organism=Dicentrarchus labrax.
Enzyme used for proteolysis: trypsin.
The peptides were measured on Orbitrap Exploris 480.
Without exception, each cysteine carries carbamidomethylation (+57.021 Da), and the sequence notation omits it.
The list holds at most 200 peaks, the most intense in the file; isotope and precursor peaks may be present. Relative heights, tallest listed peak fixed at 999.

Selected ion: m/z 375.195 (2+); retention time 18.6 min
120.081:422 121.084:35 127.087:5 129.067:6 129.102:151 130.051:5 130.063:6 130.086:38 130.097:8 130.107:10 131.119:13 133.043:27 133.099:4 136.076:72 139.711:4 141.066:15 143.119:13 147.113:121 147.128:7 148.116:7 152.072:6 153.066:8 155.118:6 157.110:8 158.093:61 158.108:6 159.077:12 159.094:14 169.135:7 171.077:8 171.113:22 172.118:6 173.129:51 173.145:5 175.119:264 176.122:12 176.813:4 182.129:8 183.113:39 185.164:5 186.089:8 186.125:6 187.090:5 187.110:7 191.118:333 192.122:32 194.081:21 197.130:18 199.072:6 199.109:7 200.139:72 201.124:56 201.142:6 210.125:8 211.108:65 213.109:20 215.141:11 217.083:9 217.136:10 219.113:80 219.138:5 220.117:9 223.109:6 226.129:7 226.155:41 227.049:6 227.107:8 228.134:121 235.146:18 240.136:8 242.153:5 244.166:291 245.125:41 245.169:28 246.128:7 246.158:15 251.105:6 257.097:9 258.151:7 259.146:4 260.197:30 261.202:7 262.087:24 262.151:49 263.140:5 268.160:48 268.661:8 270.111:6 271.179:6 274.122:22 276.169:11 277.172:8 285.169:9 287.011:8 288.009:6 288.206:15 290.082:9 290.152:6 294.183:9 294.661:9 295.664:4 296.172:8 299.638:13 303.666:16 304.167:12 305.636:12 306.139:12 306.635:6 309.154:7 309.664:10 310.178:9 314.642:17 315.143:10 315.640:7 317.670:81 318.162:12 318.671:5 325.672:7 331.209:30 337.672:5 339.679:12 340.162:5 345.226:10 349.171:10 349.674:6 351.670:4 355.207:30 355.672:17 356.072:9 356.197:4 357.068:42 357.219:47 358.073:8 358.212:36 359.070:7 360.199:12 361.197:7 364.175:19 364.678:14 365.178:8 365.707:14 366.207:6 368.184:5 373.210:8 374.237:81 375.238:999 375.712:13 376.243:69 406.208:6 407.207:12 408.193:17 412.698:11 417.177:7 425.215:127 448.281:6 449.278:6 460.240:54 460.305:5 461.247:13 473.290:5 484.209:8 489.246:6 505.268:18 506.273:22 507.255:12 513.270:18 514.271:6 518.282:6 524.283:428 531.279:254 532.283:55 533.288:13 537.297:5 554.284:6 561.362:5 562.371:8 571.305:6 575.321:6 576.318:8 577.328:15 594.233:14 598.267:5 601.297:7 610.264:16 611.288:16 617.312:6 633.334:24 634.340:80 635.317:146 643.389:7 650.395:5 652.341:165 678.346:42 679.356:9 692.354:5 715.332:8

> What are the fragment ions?
* 120.081 = Imm-F
* 121.084 = Imm-F 13C
* 129.102 = y1-H2O+
* 130.086 = y1-NH3+
* 147.113 = y1+
* 148.116 = y1+ 13C
* 191.118 = a2+
* 192.122 = a2+ 13C
* 219.113 = b2+
* 220.117 = b2+ 13C
* 226.155 = y2-H2O+
* 244.166 = y2+
* 245.169 = y2+ 13C
* 290.152 = b3+
* 339.679 = y6++
* 373.210 = y3+
* 460.240 = y4+
* 461.247 = y4+ 13C
* 513.270 = y5-H2O+
* 514.271 = y5-H2O+ 13C
* 531.279 = y5+
* 532.283 = y5+ 13C
* 533.288 = y5+ 13C2
* 678.346 = y6+
* 679.356 = y6+ 13C

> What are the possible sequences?
AFASEPK
Estimated probability: 99%

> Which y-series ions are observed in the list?
y1, y2, y3, y4, y5 and y6.

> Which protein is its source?
VWFA domain-containing protein (A0A8C4F4P2), residues 304 to 310 (not unique: other genes encoding it, 1).

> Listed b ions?
b2 and b3.